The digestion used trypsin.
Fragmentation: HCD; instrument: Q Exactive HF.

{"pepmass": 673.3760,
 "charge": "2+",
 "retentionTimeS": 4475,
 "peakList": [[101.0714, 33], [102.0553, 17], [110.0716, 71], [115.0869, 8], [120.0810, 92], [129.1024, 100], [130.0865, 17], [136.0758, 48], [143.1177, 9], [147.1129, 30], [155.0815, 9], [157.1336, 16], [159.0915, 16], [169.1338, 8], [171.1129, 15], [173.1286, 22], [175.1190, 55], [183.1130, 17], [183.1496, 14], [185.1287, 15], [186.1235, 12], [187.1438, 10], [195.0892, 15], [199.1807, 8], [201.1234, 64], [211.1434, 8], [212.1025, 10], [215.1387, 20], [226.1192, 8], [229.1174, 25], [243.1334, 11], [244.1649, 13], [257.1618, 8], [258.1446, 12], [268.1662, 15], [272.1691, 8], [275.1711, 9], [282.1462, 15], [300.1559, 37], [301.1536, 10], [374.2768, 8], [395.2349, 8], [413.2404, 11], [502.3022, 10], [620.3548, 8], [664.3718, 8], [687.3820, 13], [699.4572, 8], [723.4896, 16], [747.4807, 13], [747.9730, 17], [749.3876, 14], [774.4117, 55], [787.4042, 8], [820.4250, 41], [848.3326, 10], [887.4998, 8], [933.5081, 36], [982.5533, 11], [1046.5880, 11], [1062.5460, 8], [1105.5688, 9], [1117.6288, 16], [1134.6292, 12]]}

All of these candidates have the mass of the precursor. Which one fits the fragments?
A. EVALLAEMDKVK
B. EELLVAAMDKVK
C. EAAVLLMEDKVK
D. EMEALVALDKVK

(A)
Number of matched b and y ions: 10 for A, 3 for B, 3 for C and 2 for D.

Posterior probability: 0.99
Interpreted peaks: a1 102.0553; y1-H2O 129.1024; y1-NH3 130.0865; y1 147.1129; a2 201.1234; b2 229.1174; b3-H2O 282.1462; b3 300.1559; y3 374.2768; b4 413.2404; prec-H2O^2 664.3718; y6 749.3876; y7 820.4250; y8 933.5081; y9 1046.5880; y10 1117.6288